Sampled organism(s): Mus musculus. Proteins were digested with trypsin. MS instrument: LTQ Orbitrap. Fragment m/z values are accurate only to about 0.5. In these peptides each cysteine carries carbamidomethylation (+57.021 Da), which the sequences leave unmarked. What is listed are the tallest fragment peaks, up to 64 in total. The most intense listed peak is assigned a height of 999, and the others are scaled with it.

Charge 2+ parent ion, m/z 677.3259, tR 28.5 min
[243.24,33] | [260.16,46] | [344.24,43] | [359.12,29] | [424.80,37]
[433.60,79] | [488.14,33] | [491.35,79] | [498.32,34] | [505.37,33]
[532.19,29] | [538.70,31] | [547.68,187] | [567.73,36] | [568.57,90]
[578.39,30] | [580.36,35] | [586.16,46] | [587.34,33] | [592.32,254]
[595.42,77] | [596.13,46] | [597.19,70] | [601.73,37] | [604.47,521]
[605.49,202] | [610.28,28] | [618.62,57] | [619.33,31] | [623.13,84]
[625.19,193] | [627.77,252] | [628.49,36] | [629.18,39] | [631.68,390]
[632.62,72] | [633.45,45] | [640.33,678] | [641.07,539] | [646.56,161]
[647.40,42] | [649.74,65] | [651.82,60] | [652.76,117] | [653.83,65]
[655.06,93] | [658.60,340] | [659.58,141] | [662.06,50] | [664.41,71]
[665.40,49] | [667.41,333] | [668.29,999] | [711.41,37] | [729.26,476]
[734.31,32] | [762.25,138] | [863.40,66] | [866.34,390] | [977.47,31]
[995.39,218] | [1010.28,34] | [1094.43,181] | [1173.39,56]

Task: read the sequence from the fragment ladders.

From precursor m/z 677.3259 and charge 2+, the neutral mass comes to 1352.637 Da.

Reading the y ions from the C-terminus, with water plus a proton (19.018) as the start:
y? 344.24: +325.22 = an unassigned stretch
y? 592.32: +248.08 = a gap (could be F + T, or M(+15.99) + T, in either order)
y? 729.26: +136.94 = H
y? 866.34: +137.08 = H
y? 995.39: +129.05 = E
y? 1094.43: +99.04 = V
Taking the last y ion from MH+ leaves 259.21 = a gap (could be C(+57.02) + V, or K/Q + M, in either order)

b ions read from the N-terminal end; the starting point is a proton (1.007):
b2 260.16: +259.15 = a gap (could be C(+57.02) + V, or K/Q + M, in either order)
b3 359.12: +98.96 = V
b4 488.14: +129.02 = E
b5 625.19: +137.05 = H
b6 762.25: +137.06 = H
b7 863.40: +101.15 = T
b8 1010.28: +146.88 = F
b9 1173.39: +163.11 = Y
Beyond the last b ion, up to the whole peptide (MH+, less water): 162.24 = an unassigned stretch

These singly charged ions give only part of the sequence: [259.15 Da]VEHHTFY[162.24 Da].

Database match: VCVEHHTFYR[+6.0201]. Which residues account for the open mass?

VC[+57.0215] weighs 259.099, for the gap of 259.15.
R[+6.0201] weighs 162.121, for the gap of 162.24.
Calculated mass 1352.639 Da; observed 1352.637 Da.

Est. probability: 99%
Annotation: 260.16 = b2+, 344.24 = y2+, 359.12 = b3+, 433.60 = y6++, 488.14 = b4+, 498.32 = y7++, 547.68 = y8++, 592.32 = y4+, 597.19 = a5+, 625.19 = b5+, 627.77 = y9++, 668.29 = p-H2O++, 729.26 = y5+, 734.31 = a6+, 762.25 = b6+, 863.40 = b7+, 866.34 = y6+, 977.47 = y7-H2O+, 995.39 = y7+, 1010.28 = b8+, 1094.43 = y8+, 1173.39 = b9+